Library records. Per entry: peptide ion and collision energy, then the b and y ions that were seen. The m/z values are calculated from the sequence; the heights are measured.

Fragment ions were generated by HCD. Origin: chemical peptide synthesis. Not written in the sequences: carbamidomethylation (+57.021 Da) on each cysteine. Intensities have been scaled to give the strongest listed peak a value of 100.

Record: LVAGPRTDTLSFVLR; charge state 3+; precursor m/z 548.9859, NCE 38
175.119 21 y1
213.160 15 b2
284.197 1 b3
288.203 4 y2
387.271 5 y3
534.340 6 y4
621.372 17 y5
652.870 6 y11++
681.380 13 y12++
716.899 100 y13++
734.456 5 y6
766.433 17 y14++
810.447 4 b8
835.504 12 y7
911.495 4 b9
950.531 6 y8
1051.578 12 y9
1258.679 3 b12

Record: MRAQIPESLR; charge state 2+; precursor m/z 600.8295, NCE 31
175.119 4 y1
288.149 1 b2
375.235 3 y3
487.245 1 b4
601.330 100 y5
714.414 1 y6
826.424 4 b7
913.510 5 y8
1026.540 2 b9

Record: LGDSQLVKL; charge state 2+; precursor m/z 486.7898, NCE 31
132.102 6 y1
171.113 27 b2
260.197 65 y2
286.140 13 b3
359.265 17 y3
373.172 4 b4
472.349 9 y4
501.230 24 b5
614.314 9 b6
687.440 23 y6
713.383 4 b7
802.467 30 y7
841.478 8 b8
859.488 100 y8

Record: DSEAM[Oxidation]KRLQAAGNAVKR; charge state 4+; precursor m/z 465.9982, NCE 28
175.119 15 y1
201.645 7 y3++
203.066 26 b2
237.163 12 y4++
294.185 4 y5++
303.214 39 y2
322.696 5 y6++
332.109 9 b3
358.214 5 y7++
382.857 1 b10+++
393.733 9 y8++
395.239 18 y11+++
402.282 30 y3
403.146 6 b4
406.536 1 b11+++
417.692 3 b7++
425.543 1 b12+++
437.937 19 y12+++
473.319 18 y4
486.949 35 y13+++
510.628 100 y14+++
514.304 3 y10++
538.264 2 b9++
553.642 71 y15+++
573.782 6 b10++
582.653 21 y16+++
587.362 6 y5
592.355 2 y11++
609.301 3 b11++
637.812 9 b12++
644.384 12 y6
656.402 5 y12++
694.833 19 b13++
715.421 5 y7
729.920 2 y13++
730.352 7 b14++
786.458 3 y8

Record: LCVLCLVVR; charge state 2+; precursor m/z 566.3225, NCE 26
175.119 6 y1
274.122 56 b2
274.187 8 y2
373.190 29 b3
373.256 6 y3
486.274 4 b4
486.340 8 y4
509.780 17 y8++
646.370 34 y5
759.455 68 y6
858.523 100 y7
1018.554 11 y8

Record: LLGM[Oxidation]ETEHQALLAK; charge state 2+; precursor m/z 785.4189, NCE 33
147.113 66 y1
218.150 100 y2
227.175 39 b2
284.197 29 b3
331.234 54 y3
431.232 8 b4
444.318 19 y4
505.785 6 y9++
515.355 22 y5
528.245 10 b9++
560.275 3 b5
563.763 39 b10++
570.306 7 y10++
620.306 17 b11++
643.414 23 y6
643.824 15 y11++
672.335 90 y12++
728.877 33 y13++
780.473 37 y7
790.365 3 b7
909.515 21 y8
927.424 9 b8
1010.563 33 y9
1055.483 10 b9
1126.520 35 b10
1139.605 29 y10
1239.604 26 b11
1343.662 23 y12
1352.688 10 b12
1423.725 4 b13

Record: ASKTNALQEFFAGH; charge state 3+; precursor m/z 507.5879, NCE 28
156.077 36 y1
159.076 5 b2
213.098 33 y2
216.106 3 y4++
284.135 38 y3
287.153 6 b6++
289.640 9 y5++
343.695 8 b7++
354.161 1 y6++
388.219 1 b4
407.725 8 b8++
418.190 6 y7++
431.204 47 y4
472.246 7 b9++
474.732 2 y8++
502.262 9 b5
573.299 100 b6
578.272 50 y5
681.844 4 y12++
686.383 33 b7
707.315 53 y6
725.360 5 y13++
814.442 8 b8
835.373 24 y7
943.484 7 b9

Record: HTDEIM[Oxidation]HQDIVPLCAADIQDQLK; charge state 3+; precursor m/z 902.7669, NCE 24
147.113 2 y1
239.114 4 b2
260.197 2 y2
388.255 2 y3
503.282 3 y4
504.714 6 b8++
562.227 26 b9++
581.282 4 y10++
596.267 2 b5
618.769 59 b10++
631.341 5 y5
668.304 100 b11++
686.350 78 y12++
716.830 6 b12++
735.885 7 y13++
743.303 2 b6
744.425 6 y6
773.372 8 b13++
853.387 5 b14++
859.452 7 y7
880.362 2 b7
888.906 5 b15++
924.424 3 b16++
930.489 10 y8
981.938 4 b17++
1001.526 11 y9
1038.480 2 b18++
1123.447 1 b9
1161.557 13 y10
1224.052 1 b21++
1234.593 2 y21++
1236.531 4 b10
1274.641 3 y11
1285.117 2 y22++
1335.600 31 b11
1371.694 59 y12
1470.762 5 y13
1698.873 1 y15

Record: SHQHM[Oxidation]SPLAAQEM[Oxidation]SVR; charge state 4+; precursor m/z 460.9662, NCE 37
175.119 66 y1
213.089 14 b5+++
225.098 36 b2
245.611 7 b4++
254.631 3 y4++
274.187 21 y2
319.129 26 b5++
353.157 11 b3
361.219 87 y3
362.645 81 b6++
411.172 75 b7++
445.203 4 b12+++
454.219 41 y8++
467.714 100 b8++
490.216 21 b4
503.232 64 b9++
508.255 32 y4
538.751 14 b10++
637.297 28 y5
724.283 39 b6
765.356 5 y6
934.420 7 b8
1005.457 6 b9

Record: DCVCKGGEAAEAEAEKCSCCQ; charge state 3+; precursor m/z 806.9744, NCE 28
147.076 72 y1
276.065 49 b2
307.107 100 y2
375.133 24 b3
453.676 12 b8++
467.138 30 y3
489.194 46 b9++
521.691 9 y8++
524.713 43 b10++
535.164 16 b4
554.170 7 y4
589.234 69 b11++
621.731 3 y10++
624.753 29 b12++
663.259 6 b5
686.252 1 y11++
689.274 19 b13++
714.200 20 y5
720.280 4 b6
724.793 3 b14++
777.302 6 b7
789.314 3 b15++
842.295 51 y6
906.344 24 b8
933.377 16 b17++
942.880 2 y17++
971.338 43 y7
976.893 17 b18++
977.382 36 b9
1022.895 3 y18++
1042.375 51 y8
1048.419 35 b10
1056.908 15 b19++
1072.429 4 y19++
1136.923 5 b20++
1171.418 23 y9
1177.461 19 b11
1242.455 13 y10
1248.498 9 b12
1371.497 2 y11
1377.541 5 b13

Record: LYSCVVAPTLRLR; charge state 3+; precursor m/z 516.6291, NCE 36
175.119 15 y1
277.155 11 b2
288.203 3 y2
364.187 2 b3
378.248 19 y6++
413.767 20 y7++
463.301 29 y8++
512.835 28 y9++
557.388 1 y4
592.850 24 y10++
636.366 100 y11++
658.436 2 y5
717.898 23 y12++
755.489 22 y6
826.526 15 y7
925.594 11 y8
1024.663 3 y9

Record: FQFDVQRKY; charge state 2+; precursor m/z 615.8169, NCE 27
182.081 2 y1
276.134 56 b2
310.176 3 y2
347.206 1 y5++
423.203 4 b3
466.277 6 y3
478.253 16 y7++
525.280 6 b8++
538.230 6 b4
542.283 15 y8++
594.336 12 y4
637.298 1 b5
693.404 21 y5
808.431 30 y6
921.458 4 b7
955.500 100 y7
1049.553 1 b8
1083.558 3 y8